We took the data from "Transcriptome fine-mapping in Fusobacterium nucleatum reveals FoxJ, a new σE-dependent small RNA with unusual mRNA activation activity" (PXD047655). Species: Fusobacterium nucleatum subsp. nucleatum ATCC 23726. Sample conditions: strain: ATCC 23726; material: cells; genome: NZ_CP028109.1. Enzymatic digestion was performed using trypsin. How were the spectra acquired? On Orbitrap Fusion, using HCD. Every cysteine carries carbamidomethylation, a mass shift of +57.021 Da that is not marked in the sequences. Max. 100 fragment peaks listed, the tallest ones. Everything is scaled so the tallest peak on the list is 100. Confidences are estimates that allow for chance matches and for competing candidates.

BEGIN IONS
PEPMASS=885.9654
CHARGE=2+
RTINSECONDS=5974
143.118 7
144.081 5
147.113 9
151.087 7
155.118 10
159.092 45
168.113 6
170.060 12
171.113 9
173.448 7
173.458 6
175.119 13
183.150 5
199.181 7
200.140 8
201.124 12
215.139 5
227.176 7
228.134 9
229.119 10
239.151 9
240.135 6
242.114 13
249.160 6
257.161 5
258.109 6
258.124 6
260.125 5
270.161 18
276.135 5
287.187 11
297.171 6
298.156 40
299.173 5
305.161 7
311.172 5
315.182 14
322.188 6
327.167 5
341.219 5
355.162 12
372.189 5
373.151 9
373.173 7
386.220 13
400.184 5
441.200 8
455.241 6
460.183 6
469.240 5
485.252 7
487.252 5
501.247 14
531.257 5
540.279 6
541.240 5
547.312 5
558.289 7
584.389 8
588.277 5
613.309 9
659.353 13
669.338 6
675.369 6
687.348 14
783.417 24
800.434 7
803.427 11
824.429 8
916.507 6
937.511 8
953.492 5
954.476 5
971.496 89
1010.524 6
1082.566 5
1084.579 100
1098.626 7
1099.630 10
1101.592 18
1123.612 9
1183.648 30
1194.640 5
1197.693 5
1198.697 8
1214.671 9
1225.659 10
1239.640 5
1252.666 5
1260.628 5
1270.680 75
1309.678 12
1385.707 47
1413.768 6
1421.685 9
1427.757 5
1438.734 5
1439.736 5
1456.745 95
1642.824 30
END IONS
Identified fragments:
- internal GL-CO, 143.118
- imm(W), 159.092
- internal GL, 171.113
- internal IS, 201.124
- internal WA, 258.124
- a2, 287.187
- b2-H2O, 297.171
- b2-NH3, 298.156
- internal GLQ, 299.173
- y2-NH3, 305.161
- b2, 315.182
- y2, 322.188
- internal WAD, 373.151
- internal ADSV, 373.173
- b3, 386.220
- internal WADS, 460.183
- y3, 485.252
- b4, 501.247
- b5, 588.277
- y4, 613.309
- a6, 659.353
- b6-H2O, 669.338
- b6, 687.348
- y6, 783.417
- b7, 800.434
- b14++, 803.427
- y8-H2O, 953.492
- y8-NH3, 954.476
- y8, 971.496
- y9, 1084.579
- y10, 1183.648
- y11-H2O, 1252.666
- y11, 1270.680
- y12, 1385.707
- y13-H2O, 1438.734
- y13-H2O 13C, 1439.736
- y13, 1456.745
- y14, 1642.824
Putative IDs:
* KWADSVISTGLQYRF: very strong, 99%
PTMs: none
Calculated monoisotopic mass: 1769.9101 Da
Precursor mass error: +3.5 ppm
Explained intensity: 64%
Protein: Autotransporter beta-domain protein (HMPREF0397_2106, D5RFX1)
Species: Fusobacterium nucleatum
Precursor neutral mass: 1769.916 Da